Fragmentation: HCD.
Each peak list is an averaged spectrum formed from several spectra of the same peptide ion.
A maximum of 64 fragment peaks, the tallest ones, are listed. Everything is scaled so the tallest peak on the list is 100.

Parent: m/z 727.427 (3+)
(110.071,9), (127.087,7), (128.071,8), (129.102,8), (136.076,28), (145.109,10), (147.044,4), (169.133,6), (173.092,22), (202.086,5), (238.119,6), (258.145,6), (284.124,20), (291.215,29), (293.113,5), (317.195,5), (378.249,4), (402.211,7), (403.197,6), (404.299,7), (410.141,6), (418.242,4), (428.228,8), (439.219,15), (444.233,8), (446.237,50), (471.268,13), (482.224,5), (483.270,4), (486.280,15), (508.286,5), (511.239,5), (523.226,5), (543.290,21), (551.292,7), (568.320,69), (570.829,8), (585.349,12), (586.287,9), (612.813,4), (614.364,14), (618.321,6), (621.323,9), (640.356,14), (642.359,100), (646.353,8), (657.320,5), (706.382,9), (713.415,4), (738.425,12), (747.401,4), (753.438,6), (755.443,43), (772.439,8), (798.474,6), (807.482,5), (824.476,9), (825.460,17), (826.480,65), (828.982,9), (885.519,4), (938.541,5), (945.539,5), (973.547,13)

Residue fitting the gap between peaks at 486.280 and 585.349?
The gap equals 99.069 and corresponds to valine (V), which has a residue mass of 99.068.

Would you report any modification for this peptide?
Yes. On the peptide: an iTRAQ 4-plex tag on the N-terminus, an iTRAQ 4-plex tag on K14 and an iTRAQ 4-plex tag on K16.

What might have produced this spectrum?
1) (itraq4)-NINVGIATISFVEK(itraq4)DK(itraq4)	almost certain

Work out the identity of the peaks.
cleaved tag at 145.11; AT internal at 173.09; y_1 at 291.22; b_3 at 486.28; b_4-NH3 at 568.32; y_7++ at 570.83; b_4 at 585.35; y_10++ at 713.42; b_6-NH3 at 738.43; y_12++ at 798.47; y_4 at 807.48; b_15++ at 945.54

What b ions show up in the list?
b3, b4 and b15.

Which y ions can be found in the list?
y1, y4, y7, y10 and y12.

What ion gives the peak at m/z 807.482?
What appears at m/z 807.482 is y_4, namely the last 4 residues (EKDK), charge 1+.